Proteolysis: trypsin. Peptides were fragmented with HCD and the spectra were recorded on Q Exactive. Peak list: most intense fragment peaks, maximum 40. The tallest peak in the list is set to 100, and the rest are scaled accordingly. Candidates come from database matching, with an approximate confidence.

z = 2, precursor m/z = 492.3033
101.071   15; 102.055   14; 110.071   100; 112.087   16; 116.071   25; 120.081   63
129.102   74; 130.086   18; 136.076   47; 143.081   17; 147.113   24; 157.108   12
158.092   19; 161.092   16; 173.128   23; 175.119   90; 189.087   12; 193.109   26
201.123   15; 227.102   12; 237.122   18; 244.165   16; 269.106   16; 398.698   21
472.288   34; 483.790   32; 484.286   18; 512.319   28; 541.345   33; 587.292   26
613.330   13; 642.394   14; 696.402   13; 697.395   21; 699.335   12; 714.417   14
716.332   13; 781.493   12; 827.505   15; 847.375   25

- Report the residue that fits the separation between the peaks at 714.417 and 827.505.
  They sit 113.088 apart, and that matches leucine or isoleucine (L/I) (residue mass 113.084).

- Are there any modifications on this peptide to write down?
  No, there is none to report.

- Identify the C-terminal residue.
  Arginine, symbol R.

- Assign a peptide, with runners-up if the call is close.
  RILESLPR (0.95)

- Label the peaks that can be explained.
  - 175.119: y1
- 472.288: y4
- 714.417: y6
- 827.505: y7
- 512.319: b4
- 157.108: y1-H2O
- 158.092: y1-NH3
- 696.402: y6-H2O
- 697.395: y6-NH3
- 483.790: parent-NH3^2+
- 102.055: imm E
- 112.087: imm R-NH3

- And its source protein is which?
  Protein lines (lin, Q9V4Z9), residues 578 to 585.

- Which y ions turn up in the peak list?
  y1, y4, y6 and y7.

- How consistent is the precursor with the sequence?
  Calc. m/z 492.3035, error -0.3 ppm.

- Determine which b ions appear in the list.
  b4.